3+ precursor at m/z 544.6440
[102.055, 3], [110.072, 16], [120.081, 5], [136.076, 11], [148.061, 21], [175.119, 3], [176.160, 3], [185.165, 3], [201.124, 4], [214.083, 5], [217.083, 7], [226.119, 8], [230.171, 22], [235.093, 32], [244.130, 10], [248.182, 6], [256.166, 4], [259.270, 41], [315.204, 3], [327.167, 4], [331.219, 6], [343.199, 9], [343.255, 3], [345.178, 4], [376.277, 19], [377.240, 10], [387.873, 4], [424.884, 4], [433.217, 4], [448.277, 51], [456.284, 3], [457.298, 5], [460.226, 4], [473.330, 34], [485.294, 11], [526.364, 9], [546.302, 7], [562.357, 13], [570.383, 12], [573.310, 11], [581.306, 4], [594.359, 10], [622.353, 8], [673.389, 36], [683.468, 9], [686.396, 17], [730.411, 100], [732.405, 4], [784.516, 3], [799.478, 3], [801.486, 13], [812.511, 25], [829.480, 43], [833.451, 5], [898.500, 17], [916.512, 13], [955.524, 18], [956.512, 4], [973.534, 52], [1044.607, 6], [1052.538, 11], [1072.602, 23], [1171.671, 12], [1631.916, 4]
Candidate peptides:
1. (tmt)-N(deam)DLLITSVLSGNR (prob. 0.80)
Neutral mass: 1630.910 Da
Annotation: 175.119 is y1, 230.171 is whole tag, 433.217 is y4, 460.226 is b2, 546.302 is y5, 573.310 is b3, 686.396 is b4, 732.405 is y7, 799.478 is b5, 833.451 is y8, 1631.916 is precursor

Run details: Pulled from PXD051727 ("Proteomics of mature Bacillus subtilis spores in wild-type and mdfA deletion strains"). The sample originates from Bacillus subtilis PY79. The sample: strain: PY79; material: mature spores; extract: high pH reversed-phase peptide fraction; fraction: 5. Protein cleavage by trypsin. Instrument | Orbitrap Fusion.